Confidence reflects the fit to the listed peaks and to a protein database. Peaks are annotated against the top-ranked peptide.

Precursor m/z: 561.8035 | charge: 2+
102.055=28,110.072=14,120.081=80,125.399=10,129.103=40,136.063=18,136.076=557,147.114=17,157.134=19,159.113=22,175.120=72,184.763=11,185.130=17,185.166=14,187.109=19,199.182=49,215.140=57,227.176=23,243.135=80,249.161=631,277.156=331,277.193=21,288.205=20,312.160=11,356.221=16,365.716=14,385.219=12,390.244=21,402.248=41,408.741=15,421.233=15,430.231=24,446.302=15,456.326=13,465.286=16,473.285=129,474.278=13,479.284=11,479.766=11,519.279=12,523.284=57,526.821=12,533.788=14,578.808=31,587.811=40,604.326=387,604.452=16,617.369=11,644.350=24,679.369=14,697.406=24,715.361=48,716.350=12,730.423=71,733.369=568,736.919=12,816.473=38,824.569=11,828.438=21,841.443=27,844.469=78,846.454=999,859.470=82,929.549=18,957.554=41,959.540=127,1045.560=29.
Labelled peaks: 175.120: y1+ +R | 288.205: y2+ +I | 402.248: y3+ +N | 473.285: y4+ +A | 604.326: y5+ +M | 733.369: y6+ +E | 846.454: y7+ +L | 959.540: y8+ +L | 277.156: b2+ +YL | 390.244: b3+ +L | 519.279: b4+ +E | 385.219: y3-NH3+ | 715.361: y6-H2O+ | 828.438: y7-H2O+ | 249.161: a2+ | 199.182: internal LL-CO | 215.140: internal LE-CO | 227.176: internal LL | 243.135: internal LE | 356.221: internal LLE | 102.055: imm. E | 136.076: imm. Y
Leading candidate: YLLEMANIR
Confidence: confident
Modified residues: none | Chemical formula: C50H83N13O14S | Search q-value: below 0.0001 | Residues whose order the peaks leave open: none

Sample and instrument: The sample under study is from Desulfofundulus sp. TPOSR. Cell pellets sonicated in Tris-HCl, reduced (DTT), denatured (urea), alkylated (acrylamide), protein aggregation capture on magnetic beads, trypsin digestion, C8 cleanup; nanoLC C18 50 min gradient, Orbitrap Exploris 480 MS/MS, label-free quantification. Conditions of this sample: strain: TPOSR (DSM 110707); genome: GCF_011393055.1; material: cells; treatment: lactate (20 mM) as electron donor; time: mid-exponential phase. Cleavage enzyme: trypsin. The spectra come from Orbitrap Exploris 480, and fragmentation was by HCD.